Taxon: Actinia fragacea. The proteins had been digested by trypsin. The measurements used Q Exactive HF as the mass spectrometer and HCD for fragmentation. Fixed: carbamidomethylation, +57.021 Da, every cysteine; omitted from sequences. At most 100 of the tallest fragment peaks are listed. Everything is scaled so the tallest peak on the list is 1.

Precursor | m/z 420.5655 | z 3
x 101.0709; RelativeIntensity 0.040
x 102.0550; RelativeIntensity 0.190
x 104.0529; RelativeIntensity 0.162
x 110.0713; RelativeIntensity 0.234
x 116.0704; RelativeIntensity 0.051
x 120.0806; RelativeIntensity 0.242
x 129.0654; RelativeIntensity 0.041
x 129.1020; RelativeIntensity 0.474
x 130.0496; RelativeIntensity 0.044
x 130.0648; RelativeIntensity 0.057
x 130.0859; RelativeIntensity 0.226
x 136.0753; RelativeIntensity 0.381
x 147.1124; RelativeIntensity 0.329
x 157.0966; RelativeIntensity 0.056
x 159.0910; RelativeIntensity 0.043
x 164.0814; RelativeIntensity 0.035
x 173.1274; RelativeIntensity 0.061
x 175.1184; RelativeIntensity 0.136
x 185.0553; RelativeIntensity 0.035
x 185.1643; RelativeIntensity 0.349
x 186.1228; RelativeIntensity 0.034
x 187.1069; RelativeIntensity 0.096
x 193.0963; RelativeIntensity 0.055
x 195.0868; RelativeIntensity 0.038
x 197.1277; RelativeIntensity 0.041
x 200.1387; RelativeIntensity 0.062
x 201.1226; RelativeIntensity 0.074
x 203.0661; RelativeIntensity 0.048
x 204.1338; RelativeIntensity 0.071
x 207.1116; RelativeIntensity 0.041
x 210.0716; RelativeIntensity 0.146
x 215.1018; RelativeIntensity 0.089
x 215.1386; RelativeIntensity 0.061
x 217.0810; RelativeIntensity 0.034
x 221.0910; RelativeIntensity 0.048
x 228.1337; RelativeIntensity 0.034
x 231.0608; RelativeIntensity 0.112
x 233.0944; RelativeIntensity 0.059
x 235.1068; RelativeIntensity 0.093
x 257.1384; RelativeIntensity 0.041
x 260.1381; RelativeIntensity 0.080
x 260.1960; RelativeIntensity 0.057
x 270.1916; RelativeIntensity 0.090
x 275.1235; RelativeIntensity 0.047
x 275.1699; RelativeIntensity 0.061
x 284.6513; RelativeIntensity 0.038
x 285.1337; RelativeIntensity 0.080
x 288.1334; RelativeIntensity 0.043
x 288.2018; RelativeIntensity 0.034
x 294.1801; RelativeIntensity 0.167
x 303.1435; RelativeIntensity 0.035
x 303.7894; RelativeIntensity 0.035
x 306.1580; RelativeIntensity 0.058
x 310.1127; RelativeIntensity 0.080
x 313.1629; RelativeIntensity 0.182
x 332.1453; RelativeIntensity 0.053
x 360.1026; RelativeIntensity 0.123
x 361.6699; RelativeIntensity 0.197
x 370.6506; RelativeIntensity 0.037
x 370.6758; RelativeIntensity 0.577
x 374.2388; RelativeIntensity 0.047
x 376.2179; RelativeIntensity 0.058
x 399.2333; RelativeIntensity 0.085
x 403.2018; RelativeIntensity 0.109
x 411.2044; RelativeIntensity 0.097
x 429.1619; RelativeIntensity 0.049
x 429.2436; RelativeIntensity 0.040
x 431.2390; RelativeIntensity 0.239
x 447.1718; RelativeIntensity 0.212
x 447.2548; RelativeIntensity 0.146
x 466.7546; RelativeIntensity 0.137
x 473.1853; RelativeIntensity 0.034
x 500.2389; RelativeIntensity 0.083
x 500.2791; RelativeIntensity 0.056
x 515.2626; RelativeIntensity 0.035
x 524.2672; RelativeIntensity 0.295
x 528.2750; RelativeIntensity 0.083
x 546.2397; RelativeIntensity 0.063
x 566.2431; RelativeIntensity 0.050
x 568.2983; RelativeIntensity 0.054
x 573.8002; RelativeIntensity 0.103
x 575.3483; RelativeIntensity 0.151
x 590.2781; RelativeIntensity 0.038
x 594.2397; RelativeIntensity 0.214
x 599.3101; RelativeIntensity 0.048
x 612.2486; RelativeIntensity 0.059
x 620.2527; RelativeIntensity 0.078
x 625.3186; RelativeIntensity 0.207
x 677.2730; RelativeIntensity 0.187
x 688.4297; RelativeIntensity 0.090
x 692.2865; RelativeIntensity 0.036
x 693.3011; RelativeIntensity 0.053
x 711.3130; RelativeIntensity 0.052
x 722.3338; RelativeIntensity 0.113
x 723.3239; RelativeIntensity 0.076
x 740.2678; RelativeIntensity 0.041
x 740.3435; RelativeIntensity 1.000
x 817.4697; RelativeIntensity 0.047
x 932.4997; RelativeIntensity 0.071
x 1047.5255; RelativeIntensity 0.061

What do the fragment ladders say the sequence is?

Taking the precursor at m/z 420.5655 with its charge of 3+, we get a neutral mass of 1258.675 Da.

y series (read from the C-terminus; start 19.018, water plus a proton):
y1 147.1124: +128.0946 = K
y2 204.1338: +57.0214 = G
y3 275.1699: +71.0361 = A
y4 376.2179: +101.0480 = T
y5 447.2548: +71.0369 = A
y6 575.3483: +128.0935 = K
y7 688.4297: +113.0814 = L/I
y8 817.4697: +129.0400 = E
y9 932.4997: +115.0300 = D
y10 1047.5255: +115.0258 = D
Gap from the last y ion to MH+: 212.16 = possibly L/I + V

That gives <gap 212.16>DDELKATAGK; these steps do not settle the rest. Each L may be isoleucine.

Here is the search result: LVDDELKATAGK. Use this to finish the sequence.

212.16 Da is LV, whose residues add up to 212.152.
Total: 1258.677 Da calculated, 1258.675 Da from the precursor.

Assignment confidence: 99%
Marked peaks: 147.1124 = y1, 204.1338 = y2, 275.1699 = y3, 376.2179 = y4, 447.2548 = y5, 575.3483 = y6, 688.4297 = y7, 817.4697 = y8, 932.4997 = y9, 466.7546 = y9²⁺, 1047.5255 = y10, 524.2672 = y10²⁺, 573.8002 = y11²⁺, 129.1020 = y1-H2O, 130.0859 = y1-NH3, 186.1228 = y2-H2O, 187.1069 = y2-NH3, 429.2436 = y5-H2O, 515.2626 = y10-H2O²⁺, 185.1643 = a2, 360.1026 = internal DDE, 473.1853 = internal DDEL, 102.0550 = imm. E